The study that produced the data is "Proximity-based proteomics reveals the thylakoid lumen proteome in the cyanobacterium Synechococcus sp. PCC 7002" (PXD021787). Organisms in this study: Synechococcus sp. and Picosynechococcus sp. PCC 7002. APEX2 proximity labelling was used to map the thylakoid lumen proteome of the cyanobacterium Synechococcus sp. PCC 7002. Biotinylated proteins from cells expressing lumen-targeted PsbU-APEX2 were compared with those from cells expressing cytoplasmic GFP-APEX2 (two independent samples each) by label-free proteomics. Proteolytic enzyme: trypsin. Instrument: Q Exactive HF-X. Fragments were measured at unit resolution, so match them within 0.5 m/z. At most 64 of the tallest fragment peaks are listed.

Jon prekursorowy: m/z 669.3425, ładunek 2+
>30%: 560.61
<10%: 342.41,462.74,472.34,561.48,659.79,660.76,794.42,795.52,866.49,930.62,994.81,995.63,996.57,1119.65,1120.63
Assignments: y7 (866.49); y10 (1119.65); y10²⁺ (560.61); b5 (472.34); y10+i (1120.63)
Sequence: SMPGVYQLSIDK
Assignment confidence: highly likely
Modified residues: none | Elemental formula: C59H96N14O19S | Mass error: +0.6 ppm | Bonds covered: 2 of 11 | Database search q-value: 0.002 | Observed mass: 1336.670 Da | Stretches of unproven order: S1-M2, P3-V5, Y6-K12